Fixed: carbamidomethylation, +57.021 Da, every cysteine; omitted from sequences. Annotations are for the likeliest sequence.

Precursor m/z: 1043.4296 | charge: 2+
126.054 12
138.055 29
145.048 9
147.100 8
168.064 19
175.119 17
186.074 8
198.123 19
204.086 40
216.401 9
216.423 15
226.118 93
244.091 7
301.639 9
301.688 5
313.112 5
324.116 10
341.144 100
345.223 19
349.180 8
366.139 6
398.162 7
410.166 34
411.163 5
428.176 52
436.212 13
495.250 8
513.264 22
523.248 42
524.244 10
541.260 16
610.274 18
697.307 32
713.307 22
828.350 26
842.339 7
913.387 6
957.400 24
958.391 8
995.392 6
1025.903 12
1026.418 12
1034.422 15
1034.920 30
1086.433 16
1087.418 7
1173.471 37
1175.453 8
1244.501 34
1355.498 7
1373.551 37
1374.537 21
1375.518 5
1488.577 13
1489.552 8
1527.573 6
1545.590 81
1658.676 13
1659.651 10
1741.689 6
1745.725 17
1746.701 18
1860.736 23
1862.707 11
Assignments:
175.119	y1
198.123	a2
226.118	b2
244.091	int QD
324.116	b3-NH3
341.144	b3
349.180	y3
410.166	b4-H2O
428.176	b4
436.212	y4
513.264	a5
523.248	y5
541.260	b5
610.274	y6
697.307	y7
713.307	b7
828.350	y8
913.387	b9
957.400	y9
1034.422	precursor-H2O(2+)
1034.920	precursor-NH3(2+)
1086.433	y10
1173.471	y11
1244.501	y12
1373.551	y13
1488.577	y14
1527.573	y15-H2O
1545.590	y15
1658.676	y16
1745.725	y17
1860.736	y18
Rank 1: PQDSIGDEASEEMSSSSSSR (firm, 99%)
Modifications: none; Monoisotopic mass: 2084.8440 Da; Cleavages seen: 17 of 19; Measured neutral mass: 2084.845 Da

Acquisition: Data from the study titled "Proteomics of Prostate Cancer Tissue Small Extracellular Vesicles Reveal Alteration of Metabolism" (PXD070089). The sample was prepared from Mus musculus. Experimental condition: material: prostate tissue small extracellular vesicles; extract: ultracentrifugation with iodixanol density cushion. The proteins were cleaved with trypsin. Instrument and fragmentation method: Q Exactive HF, HCD.